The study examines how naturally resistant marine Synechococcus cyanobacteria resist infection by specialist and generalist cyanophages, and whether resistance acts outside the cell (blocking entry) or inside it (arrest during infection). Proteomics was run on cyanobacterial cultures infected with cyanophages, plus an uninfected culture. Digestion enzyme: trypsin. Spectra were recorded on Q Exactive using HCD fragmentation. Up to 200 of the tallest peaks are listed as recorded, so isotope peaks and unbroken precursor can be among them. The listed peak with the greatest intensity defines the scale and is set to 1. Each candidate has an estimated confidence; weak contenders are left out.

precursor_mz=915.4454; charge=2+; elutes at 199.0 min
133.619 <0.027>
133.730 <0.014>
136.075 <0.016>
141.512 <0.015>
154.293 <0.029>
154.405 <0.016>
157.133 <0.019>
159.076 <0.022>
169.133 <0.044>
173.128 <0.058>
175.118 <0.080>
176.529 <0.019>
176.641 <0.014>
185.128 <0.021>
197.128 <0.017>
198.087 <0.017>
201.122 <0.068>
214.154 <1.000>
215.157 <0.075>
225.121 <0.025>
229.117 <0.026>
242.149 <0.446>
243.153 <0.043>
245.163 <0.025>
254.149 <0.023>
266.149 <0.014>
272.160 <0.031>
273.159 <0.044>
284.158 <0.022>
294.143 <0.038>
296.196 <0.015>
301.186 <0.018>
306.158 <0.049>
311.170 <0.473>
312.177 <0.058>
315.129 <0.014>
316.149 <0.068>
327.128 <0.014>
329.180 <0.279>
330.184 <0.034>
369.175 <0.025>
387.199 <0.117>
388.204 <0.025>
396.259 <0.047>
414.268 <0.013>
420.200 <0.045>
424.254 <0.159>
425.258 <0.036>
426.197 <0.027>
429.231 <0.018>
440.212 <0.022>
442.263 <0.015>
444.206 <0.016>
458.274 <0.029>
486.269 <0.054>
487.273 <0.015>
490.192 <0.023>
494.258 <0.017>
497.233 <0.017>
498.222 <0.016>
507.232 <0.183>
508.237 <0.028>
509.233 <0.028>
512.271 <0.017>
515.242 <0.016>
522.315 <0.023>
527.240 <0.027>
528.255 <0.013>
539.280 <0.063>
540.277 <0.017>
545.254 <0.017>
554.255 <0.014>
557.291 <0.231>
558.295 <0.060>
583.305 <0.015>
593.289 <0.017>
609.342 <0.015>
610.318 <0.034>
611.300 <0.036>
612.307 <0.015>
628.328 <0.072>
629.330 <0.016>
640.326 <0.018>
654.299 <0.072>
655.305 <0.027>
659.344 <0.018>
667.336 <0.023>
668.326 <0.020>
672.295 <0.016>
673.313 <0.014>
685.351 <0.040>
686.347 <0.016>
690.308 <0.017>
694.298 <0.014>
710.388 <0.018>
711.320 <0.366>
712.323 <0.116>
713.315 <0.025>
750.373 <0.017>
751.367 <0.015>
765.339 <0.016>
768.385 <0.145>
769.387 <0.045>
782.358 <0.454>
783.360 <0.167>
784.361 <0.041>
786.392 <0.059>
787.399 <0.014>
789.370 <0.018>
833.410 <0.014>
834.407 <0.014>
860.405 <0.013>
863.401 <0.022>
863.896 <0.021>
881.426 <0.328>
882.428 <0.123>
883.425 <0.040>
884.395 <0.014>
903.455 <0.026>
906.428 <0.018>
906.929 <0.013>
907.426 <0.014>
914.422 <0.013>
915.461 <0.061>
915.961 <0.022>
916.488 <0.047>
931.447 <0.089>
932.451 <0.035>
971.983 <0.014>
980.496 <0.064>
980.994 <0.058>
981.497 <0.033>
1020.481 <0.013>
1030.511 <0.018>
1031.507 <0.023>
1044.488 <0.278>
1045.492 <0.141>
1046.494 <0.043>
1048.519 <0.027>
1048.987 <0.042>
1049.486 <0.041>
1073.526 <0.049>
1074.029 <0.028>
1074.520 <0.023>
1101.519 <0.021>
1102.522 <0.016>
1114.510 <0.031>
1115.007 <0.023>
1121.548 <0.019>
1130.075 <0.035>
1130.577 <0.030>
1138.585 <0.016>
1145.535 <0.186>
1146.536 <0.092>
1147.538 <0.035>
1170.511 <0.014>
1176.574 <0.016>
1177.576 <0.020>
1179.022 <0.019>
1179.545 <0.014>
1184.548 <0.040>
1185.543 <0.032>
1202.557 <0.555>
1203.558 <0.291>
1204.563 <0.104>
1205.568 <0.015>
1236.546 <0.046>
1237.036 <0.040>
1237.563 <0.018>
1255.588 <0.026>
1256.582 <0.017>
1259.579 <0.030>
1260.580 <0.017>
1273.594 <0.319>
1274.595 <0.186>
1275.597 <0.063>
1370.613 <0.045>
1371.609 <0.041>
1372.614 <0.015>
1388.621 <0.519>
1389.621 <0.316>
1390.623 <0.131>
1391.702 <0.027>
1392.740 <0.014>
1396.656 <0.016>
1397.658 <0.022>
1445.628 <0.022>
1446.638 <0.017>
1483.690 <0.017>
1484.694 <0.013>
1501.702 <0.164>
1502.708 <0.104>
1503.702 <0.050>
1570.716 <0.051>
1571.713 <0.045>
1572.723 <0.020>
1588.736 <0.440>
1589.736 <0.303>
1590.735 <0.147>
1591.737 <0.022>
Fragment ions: 136.08 (immonium Y), 159.08 (internal-GT), 173.13 (internal-LS-CO), 175.12 (y1), 201.12 (internal-LS), 214.15 (a2), 215.16 (a2 iso1), 229.12 (internal-ID), 242.15 (b2), 243.15 (b2 iso1), 301.19 (a3), 306.16 (y2), 311.17 (b3-H2O), 316.15 (internal-SID), 329.18 (b3), 330.18 (b3 iso1), 414.27 (a4), 420.20 (y3), 424.25 (b4-H2O), 425.26 (b4-H2O iso1), 429.23 (internal-LSID), 442.26 (b4), 507.23 (y4), 508.24 (y4 iso1), 539.28 (b5-H2O), 557.29 (b5), 558.30 (b5 iso1), 610.32 (b6-H2O), 628.33 (b6), 629.33 (b6 iso1), 654.30 (y5), 655.31 (y5 iso1), 667.34 (b7-H2O), 685.35 (b7), 694.30 (y6-NH3), 711.32 (y6), 712.32 (y6 iso1), 765.34 (y7-NH3), 768.39 (b8-H2O), 769.39 (b8-H2O iso1), 782.36 (y7), 783.36 (y7 iso1), 784.36 (y7 iso2), 786.39 (b8), 787.40 (b8 iso1), 881.43 (y8), 882.43 (y8 iso1), 883.43 (y8 iso2), 931.45 (b9-H2O), 932.45 (b9-H2O iso1), 1030.51 (b10-H2O), 1031.51 (b10-H2O iso1), 1044.49 (y9), 1045.49 (y9 iso1), 1046.49 (y9 iso2), 1048.52 (b10), 1145.54 (y10), 1146.54 (y10 iso1), 1147.54 (y10 iso2), 1176.57 (b12), 1177.58 (b12 iso1), 1184.55 (y11-H2O), 1185.54 (y11-H2O iso1), 1202.56 (y11), 1203.56 (y11 iso1), 1204.56 (y11 iso2), 1205.57 (y11 iso3), 1255.59 (y12-H2O), 1256.58 (y12-H2O iso1), 1273.59 (y12), 1274.60 (y12 iso1), 1275.60 (y12 iso2), 1370.61 (y13-H2O), 1371.61 (y13-H2O iso1), 1372.61 (y13-H2O iso2), 1388.62 (y13), 1389.62 (y13 iso1), 1390.62 (y13 iso2), 1483.69 (y14-H2O), 1484.69 (y14-H2O iso1), 1501.70 (y14), 1502.71 (y14 iso1), 1503.70 (y14 iso2), 1570.72 (y15-H2O), 1571.71 (y15-H2O iso1), 1572.72 (y15-H2O iso2), 1588.74 (y15), 1589.74 (y15 iso1), 1590.74 (y15 iso2), 1591.74 (y15 iso3)
Matches:
- (+57.02)-ALSIDAGTYVAGFSNMR | 0.35
- other | 0.65
Precursor neutral mass: 1828.876 Da